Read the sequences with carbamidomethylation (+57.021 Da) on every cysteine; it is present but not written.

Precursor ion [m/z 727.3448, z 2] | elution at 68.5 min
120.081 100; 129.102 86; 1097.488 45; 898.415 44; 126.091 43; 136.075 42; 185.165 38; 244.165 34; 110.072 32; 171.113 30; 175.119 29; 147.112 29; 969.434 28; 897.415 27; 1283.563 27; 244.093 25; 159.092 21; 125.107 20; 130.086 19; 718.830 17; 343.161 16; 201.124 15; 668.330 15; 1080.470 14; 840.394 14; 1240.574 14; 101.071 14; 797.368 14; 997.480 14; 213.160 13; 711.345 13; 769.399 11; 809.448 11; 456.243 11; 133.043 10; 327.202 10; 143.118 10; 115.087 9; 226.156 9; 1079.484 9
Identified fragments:
y1+ +R 175.119
y5+ 711.345
y6+ +E 840.394
y7+ +E 969.434
y8+ +Q 1097.488
y9+ +W 1283.563
y8-H2O+ 1079.484
y8-NH3+ 1080.470
a1+ 143.118
p-NH3++ 718.830
Imm-Q 101.071
Imm-K(ac)-NH3 126.091
Imm-Y 136.075
Imm-W 159.092
Potential peptides:
#1 K(+42.01)WQEEMELYR, 0.65
#2 (+42.01)-KWQEEMELYR, 0.25
Protein match: Apolipoprotein A-I (APOA1, P02647)
Protein positions: 131-140
Organism: Homo sapiens
Measured neutral mass: 1452.675 Da

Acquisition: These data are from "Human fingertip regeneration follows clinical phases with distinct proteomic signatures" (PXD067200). The sample was sourced from Homo sapiens. The sample: material: wound fluid; clinical group: fingertip amputation wound; treatment: silicone finger cap. Enzyme: trypsin. The data come from Q Exactive HF.